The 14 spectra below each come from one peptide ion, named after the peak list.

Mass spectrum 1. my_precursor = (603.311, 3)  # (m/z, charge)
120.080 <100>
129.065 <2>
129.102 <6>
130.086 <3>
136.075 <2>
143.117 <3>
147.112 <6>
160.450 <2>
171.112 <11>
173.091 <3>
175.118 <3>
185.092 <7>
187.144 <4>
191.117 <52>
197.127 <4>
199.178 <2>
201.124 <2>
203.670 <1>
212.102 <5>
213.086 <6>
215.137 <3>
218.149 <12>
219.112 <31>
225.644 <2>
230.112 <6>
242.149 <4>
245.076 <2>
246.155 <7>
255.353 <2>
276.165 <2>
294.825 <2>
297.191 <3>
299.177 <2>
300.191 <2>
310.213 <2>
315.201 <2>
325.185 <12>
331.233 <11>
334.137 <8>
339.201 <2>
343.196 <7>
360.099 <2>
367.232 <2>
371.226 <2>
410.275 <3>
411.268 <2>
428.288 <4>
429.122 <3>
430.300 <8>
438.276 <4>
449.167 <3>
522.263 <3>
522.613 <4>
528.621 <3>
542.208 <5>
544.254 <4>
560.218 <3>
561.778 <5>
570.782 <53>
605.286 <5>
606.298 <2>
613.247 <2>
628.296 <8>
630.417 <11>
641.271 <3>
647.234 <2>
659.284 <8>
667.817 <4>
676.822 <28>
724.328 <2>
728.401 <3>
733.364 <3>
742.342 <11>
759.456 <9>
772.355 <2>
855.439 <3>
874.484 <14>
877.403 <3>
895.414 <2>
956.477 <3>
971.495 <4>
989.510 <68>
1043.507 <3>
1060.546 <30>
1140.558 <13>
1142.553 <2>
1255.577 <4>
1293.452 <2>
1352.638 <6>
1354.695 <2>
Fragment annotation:
a2: 143.117
b2: 171.112
y1: 175.118
int(GAT-18): 212.102
int(GAT): 230.112
b3: 242.149
y2: 246.155
a4: 315.201
b4-18: 325.185
b4: 343.196
y10-18^2: 561.778
y10^2: 570.782
y5: 605.286
y11^2: 628.296
y12-18^2: 667.817
y12^2: 676.822
y6-18: 724.328
y13^2: 733.364
y6: 742.342
y8: 956.477
y9: 1043.507
y10: 1140.558
y11: 1255.577
y12: 1352.638
Proposed sequence: LGATLPDPSTLHTEEAR - high
Modified residues: none
Bond coverage: 12 of 16
Order not shown by the fragments: L1-G2, T10-L11, T13-E15

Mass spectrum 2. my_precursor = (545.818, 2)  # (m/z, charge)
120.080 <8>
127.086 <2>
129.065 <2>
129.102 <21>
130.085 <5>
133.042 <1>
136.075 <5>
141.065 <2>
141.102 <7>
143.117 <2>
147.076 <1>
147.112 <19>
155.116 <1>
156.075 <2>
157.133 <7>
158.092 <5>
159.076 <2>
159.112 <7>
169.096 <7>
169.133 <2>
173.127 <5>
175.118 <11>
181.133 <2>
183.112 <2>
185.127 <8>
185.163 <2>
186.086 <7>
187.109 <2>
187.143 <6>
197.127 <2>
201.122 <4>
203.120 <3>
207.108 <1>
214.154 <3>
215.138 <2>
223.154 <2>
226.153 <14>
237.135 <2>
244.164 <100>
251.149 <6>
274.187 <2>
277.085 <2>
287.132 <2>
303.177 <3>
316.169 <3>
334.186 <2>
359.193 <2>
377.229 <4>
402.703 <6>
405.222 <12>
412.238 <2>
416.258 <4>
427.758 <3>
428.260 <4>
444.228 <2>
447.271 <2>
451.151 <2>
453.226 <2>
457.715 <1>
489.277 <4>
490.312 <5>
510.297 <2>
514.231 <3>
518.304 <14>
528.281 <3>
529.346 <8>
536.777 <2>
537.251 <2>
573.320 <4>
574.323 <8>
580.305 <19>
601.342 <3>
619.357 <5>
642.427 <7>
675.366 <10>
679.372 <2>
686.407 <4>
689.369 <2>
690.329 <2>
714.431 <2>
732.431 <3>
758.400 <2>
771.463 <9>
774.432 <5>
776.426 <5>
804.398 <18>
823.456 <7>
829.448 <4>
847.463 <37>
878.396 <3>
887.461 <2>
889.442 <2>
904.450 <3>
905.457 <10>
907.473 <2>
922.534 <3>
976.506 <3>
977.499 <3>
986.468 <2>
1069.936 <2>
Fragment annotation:
y1-18: 129.102
y1-17: 130.085
a2: 141.102
y1: 147.112
b2: 169.096
int(PV-28): 169.133
int(IT-28): 187.143
int(PV): 197.127
int(IT): 215.138
int(HI-28): 223.154
y2-18: 226.153
int(VH): 237.135
y2: 244.164
int(HI): 251.149
int(PVH): 334.186
y3: 359.193
a4: 377.229
b4: 405.222
y7^2: 412.238
int(PVHI): 447.271
a5: 490.312
y9^2: 510.297
b5: 518.304
y5: 573.320
b6-18: 601.342
b6: 619.357
y6: 686.407
b7-18: 714.431
b7: 732.431
y7: 823.456
b8-18: 829.448
b8: 847.463
y8: 922.534
Proposed sequence: APVHITIDPK - high
Modified residues: none
Bond coverage: 9 of 9
Order not shown by the fragments: none

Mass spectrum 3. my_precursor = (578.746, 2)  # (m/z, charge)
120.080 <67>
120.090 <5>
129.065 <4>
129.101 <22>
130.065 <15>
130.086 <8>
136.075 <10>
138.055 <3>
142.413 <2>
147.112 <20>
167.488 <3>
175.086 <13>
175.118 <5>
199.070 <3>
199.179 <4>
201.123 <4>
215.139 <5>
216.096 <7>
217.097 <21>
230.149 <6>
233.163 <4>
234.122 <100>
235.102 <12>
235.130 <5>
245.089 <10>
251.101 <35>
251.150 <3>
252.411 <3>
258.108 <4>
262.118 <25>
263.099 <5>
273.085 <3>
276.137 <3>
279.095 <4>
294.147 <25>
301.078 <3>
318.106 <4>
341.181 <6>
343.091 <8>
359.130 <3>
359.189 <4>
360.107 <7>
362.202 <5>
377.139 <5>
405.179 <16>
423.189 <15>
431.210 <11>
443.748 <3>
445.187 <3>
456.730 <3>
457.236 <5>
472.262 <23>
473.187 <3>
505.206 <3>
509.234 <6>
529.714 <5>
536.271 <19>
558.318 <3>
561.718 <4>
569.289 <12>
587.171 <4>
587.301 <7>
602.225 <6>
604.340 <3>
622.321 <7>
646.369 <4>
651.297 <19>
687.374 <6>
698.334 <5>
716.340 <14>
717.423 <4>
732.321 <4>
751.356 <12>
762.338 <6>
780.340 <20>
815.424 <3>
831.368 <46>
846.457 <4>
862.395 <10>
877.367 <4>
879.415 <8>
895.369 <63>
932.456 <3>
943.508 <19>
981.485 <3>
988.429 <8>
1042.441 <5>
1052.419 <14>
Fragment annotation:
imm(F): 120.080
y1-18: 129.101
y1-17: 130.086
y1: 147.112
y2-64: 230.149
a2: 234.122
b2-17: 245.089
b2: 262.118
int(FD): 263.099
y2-18: 276.137
y2: 294.147
b3-18: 359.130
y3-64: 359.189
b3: 377.139
y3-18: 405.179
y3: 423.189
int(DEDI): 473.187
y4: 536.271
y5-64: 587.301
y5: 651.297
y6-64: 716.340
y6-18: 762.338
y6: 780.340
y7-64: 831.368
y7-18: 877.367
y7: 895.369
y8: 1042.441
Proposed sequence: NFDEDIEM[Oxidation]K - high
Modified residues: oxidation on M8
Bond coverage: 8 of 8
Order not shown by the fragments: none

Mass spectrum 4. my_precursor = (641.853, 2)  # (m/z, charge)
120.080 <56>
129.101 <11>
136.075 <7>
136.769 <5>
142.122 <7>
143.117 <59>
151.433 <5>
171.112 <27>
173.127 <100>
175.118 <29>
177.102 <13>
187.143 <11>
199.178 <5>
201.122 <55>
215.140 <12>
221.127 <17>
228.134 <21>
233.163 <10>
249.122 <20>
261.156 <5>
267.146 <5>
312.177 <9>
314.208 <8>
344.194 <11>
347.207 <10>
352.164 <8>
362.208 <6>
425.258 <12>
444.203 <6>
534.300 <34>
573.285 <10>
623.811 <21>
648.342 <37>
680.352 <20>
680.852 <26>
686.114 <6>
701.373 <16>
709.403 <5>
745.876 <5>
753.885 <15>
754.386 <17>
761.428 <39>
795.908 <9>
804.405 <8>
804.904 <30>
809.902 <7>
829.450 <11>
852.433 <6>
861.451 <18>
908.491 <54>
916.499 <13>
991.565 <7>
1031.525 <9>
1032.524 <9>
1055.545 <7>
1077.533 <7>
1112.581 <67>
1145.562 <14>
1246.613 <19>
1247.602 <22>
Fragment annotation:
imm(F): 120.080
imm(Y): 136.075
a2: 143.117
b2: 171.112
y1: 175.118
b3: 228.134
int(GFF): 352.164
y4: 534.300
y5: 648.342
y6: 761.428
y7: 908.491
y9: 1112.581
Proposed sequence: AVGFFLNPVYR - high
Modified residues: none
Bond coverage: 7 of 10
Order not shown by the fragments: A1-V2, P8-Y10

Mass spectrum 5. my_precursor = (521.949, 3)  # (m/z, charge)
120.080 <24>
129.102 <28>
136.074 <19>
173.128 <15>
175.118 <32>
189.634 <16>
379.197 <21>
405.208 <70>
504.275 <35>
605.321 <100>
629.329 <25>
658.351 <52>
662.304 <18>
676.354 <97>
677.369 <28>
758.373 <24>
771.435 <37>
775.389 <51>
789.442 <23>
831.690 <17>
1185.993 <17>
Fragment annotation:
imm(F): 120.080
y1: 175.118
y3: 405.208
y4: 504.275
y5: 605.321
b6-18: 629.329
y6-18: 658.351
y6: 676.354
b7-17: 758.373
y7-18: 771.435
b7: 775.389
y7: 789.442
Proposed sequence: LPSTFTQLATVTER - fairly high
Modified residues: none
Bond coverage: 6 of 13
Order not shown by the fragments: L1-Q7, T12-E13

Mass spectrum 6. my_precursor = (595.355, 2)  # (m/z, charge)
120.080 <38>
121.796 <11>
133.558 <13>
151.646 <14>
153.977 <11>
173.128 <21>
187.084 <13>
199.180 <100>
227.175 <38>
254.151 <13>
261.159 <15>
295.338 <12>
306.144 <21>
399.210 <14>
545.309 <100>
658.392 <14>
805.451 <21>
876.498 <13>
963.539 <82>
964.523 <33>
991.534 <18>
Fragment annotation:
imm(F): 120.080
a2: 199.180
b2: 227.175
int(FL): 261.159
int(SAF): 306.144
y5: 545.309
y6: 658.392
y8: 876.498
Proposed sequence: LLSAFLPGMIK - high
Modified residues: none
Bond coverage: 4 of 10
Order not shown by the fragments: A4-F5, P7-K11

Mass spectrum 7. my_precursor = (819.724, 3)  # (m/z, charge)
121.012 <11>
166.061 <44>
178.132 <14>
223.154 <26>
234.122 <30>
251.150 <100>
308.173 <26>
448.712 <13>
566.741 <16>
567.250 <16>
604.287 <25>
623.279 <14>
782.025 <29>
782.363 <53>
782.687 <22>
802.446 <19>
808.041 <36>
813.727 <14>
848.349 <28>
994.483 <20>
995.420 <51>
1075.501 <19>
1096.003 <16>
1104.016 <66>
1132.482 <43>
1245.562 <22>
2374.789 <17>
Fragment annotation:
a2: 223.154
b2: 251.150
b3: 308.173
y9^2: 566.741
y5: 604.287
y10^2: 623.279
y20^3: 782.025
y20^3 iso1: 782.363
p-18^3: 813.727
y7: 848.349
y8: 995.420
y18^2: 1075.501
y19^2: 1104.016
y9: 1132.482
y10: 1245.562
Proposed sequence: LHGYIDQTNGILHFEDSNPMR - fairly high
Modified residues: none
Bond coverage: 8 of 20
Order not shown by the fragments: Y4-I11, E15-D16, S17-R21

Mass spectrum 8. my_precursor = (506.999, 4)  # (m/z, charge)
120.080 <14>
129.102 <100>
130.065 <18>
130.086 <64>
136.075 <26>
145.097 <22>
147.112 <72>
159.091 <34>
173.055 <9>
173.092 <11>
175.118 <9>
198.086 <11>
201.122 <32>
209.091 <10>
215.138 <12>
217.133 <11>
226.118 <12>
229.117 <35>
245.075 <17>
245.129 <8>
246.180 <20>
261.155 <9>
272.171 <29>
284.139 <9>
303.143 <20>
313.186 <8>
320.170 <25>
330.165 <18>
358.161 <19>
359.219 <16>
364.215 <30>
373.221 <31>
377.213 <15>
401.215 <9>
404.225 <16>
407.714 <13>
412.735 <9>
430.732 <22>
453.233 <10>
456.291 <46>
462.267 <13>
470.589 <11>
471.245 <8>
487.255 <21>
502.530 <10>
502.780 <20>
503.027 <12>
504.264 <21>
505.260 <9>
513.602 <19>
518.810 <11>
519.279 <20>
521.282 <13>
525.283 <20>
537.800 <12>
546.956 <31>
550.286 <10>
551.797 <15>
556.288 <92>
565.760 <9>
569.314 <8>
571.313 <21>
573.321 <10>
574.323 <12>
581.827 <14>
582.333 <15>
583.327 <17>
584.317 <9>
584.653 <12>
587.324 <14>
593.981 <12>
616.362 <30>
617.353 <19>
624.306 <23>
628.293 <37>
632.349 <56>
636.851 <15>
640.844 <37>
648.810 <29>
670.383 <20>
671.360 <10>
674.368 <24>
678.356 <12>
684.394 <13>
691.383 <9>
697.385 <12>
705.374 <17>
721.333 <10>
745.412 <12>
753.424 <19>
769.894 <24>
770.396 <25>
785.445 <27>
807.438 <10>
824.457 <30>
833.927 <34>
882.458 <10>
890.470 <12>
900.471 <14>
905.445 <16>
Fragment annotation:
imm(F): 120.080
y1-18: 129.102
y1-17: 130.086
y1: 147.112
imm(W): 159.091
b2-17: 226.118
y2: 261.155
b5: 584.317
y11^2: 628.293
y12^2: 721.333
b6: 770.396
y7: 882.458
Proposed sequence: NKPFPWSDGNHSLFHNK - fairly high
Modified residues: none
Bond coverage: 5 of 16
Order not shown by the fragments: N1-P5, S7-N10, H11-H15

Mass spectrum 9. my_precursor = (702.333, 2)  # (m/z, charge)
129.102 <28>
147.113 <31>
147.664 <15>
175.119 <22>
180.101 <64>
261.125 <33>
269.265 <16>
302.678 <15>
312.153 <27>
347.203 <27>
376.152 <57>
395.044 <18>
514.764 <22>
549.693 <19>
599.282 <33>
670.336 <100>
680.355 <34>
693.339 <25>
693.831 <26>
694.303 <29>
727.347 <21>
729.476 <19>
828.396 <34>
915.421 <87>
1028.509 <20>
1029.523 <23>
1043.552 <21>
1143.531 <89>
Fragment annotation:
y1: 175.119
b2: 261.125
b3-64: 312.153
y3: 347.203
b3: 376.152
y9^2: 514.764
y5: 599.282
p-64^2: 670.336
p-18^2: 693.339
p-17^2: 693.831
y6: 727.347
y7: 828.396
y8: 915.421
y9: 1028.509
y10: 1143.531
Proposed sequence: LM[Oxidation]DLSTQHDATR - high
Modified residues: oxidation on M2
Bond coverage: 8 of 11
Order not shown by the fragments: L1-M2, H8-D9, A10-T11

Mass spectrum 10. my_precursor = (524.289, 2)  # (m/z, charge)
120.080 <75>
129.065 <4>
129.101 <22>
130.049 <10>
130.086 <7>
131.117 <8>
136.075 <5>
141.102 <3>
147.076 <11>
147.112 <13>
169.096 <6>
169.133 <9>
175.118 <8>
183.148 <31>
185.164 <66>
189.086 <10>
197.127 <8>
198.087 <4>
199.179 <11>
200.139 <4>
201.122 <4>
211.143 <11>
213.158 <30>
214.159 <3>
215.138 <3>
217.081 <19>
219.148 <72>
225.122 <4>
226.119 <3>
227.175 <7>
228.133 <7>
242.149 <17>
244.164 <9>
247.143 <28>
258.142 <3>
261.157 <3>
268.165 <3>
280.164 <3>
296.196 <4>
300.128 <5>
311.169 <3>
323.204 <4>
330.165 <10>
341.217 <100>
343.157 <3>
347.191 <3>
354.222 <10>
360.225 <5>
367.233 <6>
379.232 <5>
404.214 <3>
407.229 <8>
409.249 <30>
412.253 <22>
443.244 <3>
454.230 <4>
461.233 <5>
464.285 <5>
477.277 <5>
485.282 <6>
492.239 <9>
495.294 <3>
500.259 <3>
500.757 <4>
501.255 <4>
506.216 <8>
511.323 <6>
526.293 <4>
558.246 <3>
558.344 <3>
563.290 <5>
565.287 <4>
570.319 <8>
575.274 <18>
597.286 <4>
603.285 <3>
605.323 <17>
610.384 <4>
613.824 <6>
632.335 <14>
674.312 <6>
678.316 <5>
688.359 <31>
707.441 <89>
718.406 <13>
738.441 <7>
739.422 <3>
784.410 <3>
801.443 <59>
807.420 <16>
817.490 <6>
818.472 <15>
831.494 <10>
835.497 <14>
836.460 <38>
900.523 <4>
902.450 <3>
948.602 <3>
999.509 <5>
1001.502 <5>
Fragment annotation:
y1: 175.118
a2: 189.086
b2: 217.081
b3: 330.165
b4: 443.244
y4: 492.239
y5: 605.323
y6: 718.406
y7: 831.494
Proposed sequence: SELLIETSR - fairly high
Modified residues: none
Bond coverage: 5 of 8
Order not shown by the fragments: S1-E2, E6-S8

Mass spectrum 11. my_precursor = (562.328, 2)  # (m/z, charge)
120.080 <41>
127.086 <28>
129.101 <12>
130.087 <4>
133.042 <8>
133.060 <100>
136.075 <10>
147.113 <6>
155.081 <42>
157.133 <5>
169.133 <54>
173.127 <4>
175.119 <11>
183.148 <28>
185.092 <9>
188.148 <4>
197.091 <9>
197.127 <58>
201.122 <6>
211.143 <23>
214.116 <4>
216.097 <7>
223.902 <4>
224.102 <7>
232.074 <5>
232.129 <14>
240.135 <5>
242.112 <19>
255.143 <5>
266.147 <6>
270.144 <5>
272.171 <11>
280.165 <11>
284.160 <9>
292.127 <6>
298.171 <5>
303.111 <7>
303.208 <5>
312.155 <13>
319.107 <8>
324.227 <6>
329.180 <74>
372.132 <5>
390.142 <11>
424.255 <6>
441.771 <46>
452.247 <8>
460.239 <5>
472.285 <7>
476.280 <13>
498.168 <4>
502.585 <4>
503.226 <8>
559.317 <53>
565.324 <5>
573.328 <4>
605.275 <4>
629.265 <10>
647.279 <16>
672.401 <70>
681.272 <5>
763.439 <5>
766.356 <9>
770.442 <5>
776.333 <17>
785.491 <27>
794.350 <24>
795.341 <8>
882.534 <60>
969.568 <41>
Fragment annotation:
a2: 127.086
b2: 155.081
y1: 175.119
a3: 214.116
b3-18: 224.102
b3: 242.112
y2-17: 255.143
y2: 272.171
y5^2: 280.165
int(PIL): 324.227
a5: 424.255
y8^2: 441.771
b5: 452.247
y4: 472.285
y9-18^2: 476.280
y5: 559.317
b6: 565.324
y6: 672.401
y7: 785.491
y8: 882.534
y9: 969.568
Proposed sequence: GPSPILSTVPR - high
Modified residues: none
Bond coverage: 8 of 10
Order not shown by the fragments: G1-P2, T8-V9

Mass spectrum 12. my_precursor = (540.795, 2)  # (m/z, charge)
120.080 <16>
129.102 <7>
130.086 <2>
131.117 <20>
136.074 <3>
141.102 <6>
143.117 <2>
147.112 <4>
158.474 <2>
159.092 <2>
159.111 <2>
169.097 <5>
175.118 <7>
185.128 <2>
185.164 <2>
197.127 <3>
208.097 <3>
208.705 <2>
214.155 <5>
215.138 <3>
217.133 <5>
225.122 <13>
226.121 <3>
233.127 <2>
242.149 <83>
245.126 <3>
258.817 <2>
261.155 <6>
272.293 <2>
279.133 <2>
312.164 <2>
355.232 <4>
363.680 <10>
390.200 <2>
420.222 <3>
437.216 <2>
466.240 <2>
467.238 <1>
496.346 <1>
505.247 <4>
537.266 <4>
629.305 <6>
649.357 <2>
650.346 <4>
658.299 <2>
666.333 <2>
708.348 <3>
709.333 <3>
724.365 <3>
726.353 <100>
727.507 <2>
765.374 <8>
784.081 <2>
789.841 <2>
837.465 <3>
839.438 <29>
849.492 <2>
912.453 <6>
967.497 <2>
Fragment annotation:
imm(F): 120.080
imm(Y): 136.074
y1: 175.118
a2: 214.155
b2-17: 225.122
b2: 242.149
y2-17: 245.126
b3: 355.232
y6^2: 363.680
y7^2: 420.222
y4: 466.240
y5: 629.305
y6-18: 708.348
y6-17: 709.333
y6: 726.353
y7: 839.438
y8: 967.497
Proposed sequence: LQIPYGFSR - high
Modified residues: none
Bond coverage: 6 of 8
Order not shown by the fragments: G6-S8

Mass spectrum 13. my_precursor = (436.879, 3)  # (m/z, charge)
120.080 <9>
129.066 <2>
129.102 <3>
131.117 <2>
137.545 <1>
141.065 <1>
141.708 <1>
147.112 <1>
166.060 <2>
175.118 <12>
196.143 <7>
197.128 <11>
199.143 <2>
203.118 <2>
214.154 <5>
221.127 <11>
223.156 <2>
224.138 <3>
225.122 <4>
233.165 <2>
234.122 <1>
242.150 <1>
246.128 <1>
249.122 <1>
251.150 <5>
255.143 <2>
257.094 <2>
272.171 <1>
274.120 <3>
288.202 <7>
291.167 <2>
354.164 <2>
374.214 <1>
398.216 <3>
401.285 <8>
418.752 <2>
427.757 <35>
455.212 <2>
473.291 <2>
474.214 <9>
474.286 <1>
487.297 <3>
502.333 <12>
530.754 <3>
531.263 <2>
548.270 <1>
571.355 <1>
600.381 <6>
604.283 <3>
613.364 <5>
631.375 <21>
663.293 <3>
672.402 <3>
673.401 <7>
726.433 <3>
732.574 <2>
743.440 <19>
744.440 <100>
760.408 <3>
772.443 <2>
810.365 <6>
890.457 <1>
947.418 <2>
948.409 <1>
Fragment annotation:
imm(F): 120.080
y1-18: 129.102
y1: 147.112
a2: 221.127
b2: 249.122
y3: 291.167
y8^2: 474.214
y9^2: 530.754
y5: 548.270
y10^2: 604.283
y6: 663.293
y7: 810.365
y8: 947.418
Proposed sequence: TFLHFDEQSGK - fairly high
Modified residues: none
Bond coverage: 8 of 10
Order not shown by the fragments: E7-Q8, S9-G10

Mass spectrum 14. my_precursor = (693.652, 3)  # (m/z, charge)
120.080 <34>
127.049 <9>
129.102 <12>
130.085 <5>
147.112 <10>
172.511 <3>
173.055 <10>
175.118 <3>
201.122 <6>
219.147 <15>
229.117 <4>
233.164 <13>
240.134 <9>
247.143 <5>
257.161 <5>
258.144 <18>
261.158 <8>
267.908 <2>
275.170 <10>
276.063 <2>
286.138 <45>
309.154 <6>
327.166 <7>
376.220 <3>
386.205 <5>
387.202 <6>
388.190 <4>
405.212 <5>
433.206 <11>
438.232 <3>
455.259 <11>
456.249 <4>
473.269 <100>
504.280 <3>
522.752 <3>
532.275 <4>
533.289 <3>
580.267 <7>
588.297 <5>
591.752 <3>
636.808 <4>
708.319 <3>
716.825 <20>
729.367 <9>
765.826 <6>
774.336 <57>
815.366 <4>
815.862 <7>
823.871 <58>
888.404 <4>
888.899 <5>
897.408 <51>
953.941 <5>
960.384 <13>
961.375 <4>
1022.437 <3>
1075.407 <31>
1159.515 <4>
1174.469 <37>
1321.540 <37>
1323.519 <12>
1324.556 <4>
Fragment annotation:
imm(F): 120.080
y1-18: 129.102
y1-17: 130.085
y1: 147.112
b2: 173.055
int(DI-28): 201.122
int(FV-28): 219.147
int(DI): 229.117
int(IF-28): 233.164
int(FV): 247.143
y2-18: 257.161
a3: 258.144
int(IF): 261.158
y2: 275.170
int(DC[Carbamidomethyl]): 276.063
b3: 286.138
int(PTQ-18): 309.154
int(PTQ): 327.166
y3: 376.220
a4: 405.212
b4: 433.206
y4-18: 455.259
y4-17: 456.249
y4: 473.269
a5: 504.280
y9^2: 522.752
b5: 532.275
y10^2: 580.267
y5: 588.297
y11^2: 636.808
y12^2: 716.825
y13-17^2: 765.826
y13^2: 774.336
y14-17^2: 815.366
y14-17^2 iso1: 815.862
y14^2: 823.871
y8: 888.404
y15-17^2: 888.899
y15^2: 897.408
y16^2: 953.941
y10: 1159.515
Proposed sequence: GDIFVDC[Carbamidomethyl]IDRDNADPTQK - high
Modified residues: carbamidomethylation on C7
Bond coverage: 14 of 17
Order not shown by the fragments: G1-D2, D11-A13

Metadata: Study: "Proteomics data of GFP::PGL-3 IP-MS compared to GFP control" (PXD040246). The sample was taken from Caenorhabditis elegans. Conditions of this sample: material: embryos; treatment: heat stress (26 °C); extract: GFP-Trap immunoprecipitation. Protease for the digest: trypsin. MS2 spectra: HCD, acquired on Orbitrap Exploris 480.